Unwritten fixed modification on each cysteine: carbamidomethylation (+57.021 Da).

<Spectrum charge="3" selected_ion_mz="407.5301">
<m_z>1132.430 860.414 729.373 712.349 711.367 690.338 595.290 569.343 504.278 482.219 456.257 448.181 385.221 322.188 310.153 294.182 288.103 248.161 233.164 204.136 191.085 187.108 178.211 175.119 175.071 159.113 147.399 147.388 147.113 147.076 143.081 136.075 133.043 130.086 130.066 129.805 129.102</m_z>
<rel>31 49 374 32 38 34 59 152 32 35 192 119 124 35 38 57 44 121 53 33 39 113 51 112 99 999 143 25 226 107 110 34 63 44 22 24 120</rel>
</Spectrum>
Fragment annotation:
- 147.11: y1
- 248.16: y2
- 385.22: y3
- 456.26: y4
- 569.34: y5
- 729.37: y6
- 860.41: y7
- 187.11: b2
- 129.10: y1-H2O
- 130.09: y1-NH3
- 711.37: y6-H2O
- 712.35: y6-NH3
- 159.11: a2
- 147.08: SS-CO internal
- 175.07: SS internal
- 310.15: AHT internal
- 322.19: IAH internal
- 482.22: CIAH internal
- 133.04: imm. C(cam)
Peptide candidates:
1. SVSSMCIAHTK | near certain
Chemical formula: C49H85N15O17S2
Precursor mass error: -0.4 ppm
Share of listed intensity explained: 74%
Bonds covered: 8 of 10
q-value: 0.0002
Protein match: Sorting nexin (LOC113508528, A0A7E5X2K8)
Protein's organism: Trichoplusia ni
Precursor neutral mass: 1219.568 Da

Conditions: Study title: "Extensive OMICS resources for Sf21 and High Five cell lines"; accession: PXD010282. Species in the dataset: Spodoptera frugiperda and Trichoplusia ni. The digestion used trypsin. Charge deconvolution was applied to those fragments whose charge was readable.